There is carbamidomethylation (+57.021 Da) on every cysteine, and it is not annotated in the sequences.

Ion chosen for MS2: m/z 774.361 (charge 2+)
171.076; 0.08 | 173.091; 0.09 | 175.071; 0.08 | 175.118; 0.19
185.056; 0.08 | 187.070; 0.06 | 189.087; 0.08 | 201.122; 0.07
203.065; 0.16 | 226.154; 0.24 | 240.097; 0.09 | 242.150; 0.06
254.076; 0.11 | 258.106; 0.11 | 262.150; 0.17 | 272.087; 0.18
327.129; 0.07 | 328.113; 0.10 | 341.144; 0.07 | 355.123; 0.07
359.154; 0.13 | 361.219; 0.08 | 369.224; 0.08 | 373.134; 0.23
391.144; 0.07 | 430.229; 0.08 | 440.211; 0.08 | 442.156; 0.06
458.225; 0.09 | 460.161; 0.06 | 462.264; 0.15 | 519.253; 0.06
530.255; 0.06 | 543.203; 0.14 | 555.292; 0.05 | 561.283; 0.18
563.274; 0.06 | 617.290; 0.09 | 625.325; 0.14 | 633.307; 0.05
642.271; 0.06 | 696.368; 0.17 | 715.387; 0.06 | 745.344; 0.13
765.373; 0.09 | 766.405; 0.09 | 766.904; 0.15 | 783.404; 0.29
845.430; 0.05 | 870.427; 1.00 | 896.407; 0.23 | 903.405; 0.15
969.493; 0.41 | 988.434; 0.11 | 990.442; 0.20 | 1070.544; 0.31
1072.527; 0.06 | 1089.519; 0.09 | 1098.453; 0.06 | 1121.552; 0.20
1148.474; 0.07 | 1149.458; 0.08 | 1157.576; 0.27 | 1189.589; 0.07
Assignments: 175.118 [y1], 262.150 [y2], 361.219 [y3], 462.264 [y4], 625.325 [y5], 696.368 [y6], 783.404 [y7], 870.427 [y8], 969.493 [y9], 1070.544 [y10], 1157.576 [y11], 203.065 [b2], 391.144 [b4], 185.056 [b2-H2O], 272.087 [b3-H2O], 373.134 [b4-H2O], 460.161 [b5-H2O], 175.071 [a2], 171.076 [int(ST-H2O)], 189.087 [int(ST)], 201.122 [int(TV)]
Proposed peptides: {"DSSTSTVSSAYTVSR": 0.99}
Modifications: none
Molecular formula: C62H102N18O28
Intensity explained: 50%
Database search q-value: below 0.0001
From protein: Zinc finger protein GLI2 (GLI2, P10070)
Organism: Homo sapiens
Neutral mass: 1546.707 Da

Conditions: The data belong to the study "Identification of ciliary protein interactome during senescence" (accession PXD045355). Material from Homo sapiens was analysed. Conditions of this sample: strain: RPTEC/TERT1; material: renal proximal tubular epithelial cells; genotype: APEX2 only; extract: streptavidin enrichment of biotinylated proteins. Digestion enzyme: trypsin. Instrument used: Q Exactive.